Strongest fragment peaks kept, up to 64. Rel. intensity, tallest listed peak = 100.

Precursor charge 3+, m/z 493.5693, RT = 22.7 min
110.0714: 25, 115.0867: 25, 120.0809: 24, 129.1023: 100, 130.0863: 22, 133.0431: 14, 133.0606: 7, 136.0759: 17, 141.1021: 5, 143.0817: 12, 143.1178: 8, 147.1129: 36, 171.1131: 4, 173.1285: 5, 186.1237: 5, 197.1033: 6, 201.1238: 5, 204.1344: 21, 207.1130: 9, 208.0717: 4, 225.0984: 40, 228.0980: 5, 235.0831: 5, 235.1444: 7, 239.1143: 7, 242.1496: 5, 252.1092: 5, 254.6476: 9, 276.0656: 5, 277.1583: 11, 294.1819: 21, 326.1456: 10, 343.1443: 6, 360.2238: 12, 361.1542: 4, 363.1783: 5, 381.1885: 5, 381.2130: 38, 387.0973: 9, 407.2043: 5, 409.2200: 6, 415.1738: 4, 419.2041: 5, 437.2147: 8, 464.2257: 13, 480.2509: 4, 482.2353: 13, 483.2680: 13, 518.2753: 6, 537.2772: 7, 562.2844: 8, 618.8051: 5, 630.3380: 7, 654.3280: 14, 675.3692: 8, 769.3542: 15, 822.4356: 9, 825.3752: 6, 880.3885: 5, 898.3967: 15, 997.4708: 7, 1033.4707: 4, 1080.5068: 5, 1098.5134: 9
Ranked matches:
1) [+57.0215]-VSHTVEDC[+57.0215]LSFK, 60%
2) VSH[+57.0215]TVEDC[+57.0215]LSFK, 15%
The peaks do not settle the modification site.
Measured neutral mass: 1477.686 Da
Fragment matches under the best match: a1 at 129.1023; int. SH at 225.0984; y3 at 381.2130; y1 at 147.1129; imm H at 110.0714; imm F at 120.0809; y1-NH3 at 130.0863; y2 at 294.1819; y7 at 898.3967; y6 at 769.3542; imm C(cam) at 133.0431; y5 at 654.3280; b4 at 482.2353; b4-H2O at 464.2257; y2-NH3 at 277.1583; int. SHT at 326.1456; y9 at 1098.5134; y8 at 997.4708; int. HT at 239.1143; int. C[+57.0215]LS-H2O at 343.1443; int. SH-CO at 197.1033; b7 at 825.3752; int. DC[+57.0215] at 276.0656; int. TV-CO at 173.1285; b3 at 381.1885; int. TV at 201.1238; y7-H2O at 880.3885; y9-H2O at 1080.5068; b3-H2O at 363.1783; int. C[+57.0215]LS at 361.1542

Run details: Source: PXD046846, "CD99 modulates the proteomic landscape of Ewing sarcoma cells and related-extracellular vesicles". The biological source of the sample is Homo sapiens. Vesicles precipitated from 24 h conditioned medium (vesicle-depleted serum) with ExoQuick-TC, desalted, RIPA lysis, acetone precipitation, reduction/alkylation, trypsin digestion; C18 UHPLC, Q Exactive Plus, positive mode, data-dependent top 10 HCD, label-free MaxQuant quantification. Recorded for this sample: strain: TC-71; material: extracellular vesicles from cell culture medium; health: Ewing sarcoma; medium: IMDM with 10% vesicle-depleted fetal bovine serum; time: 24 h conditioning; extract: RIPA lysate, tryptic digest. The proteins had been digested by trypsin.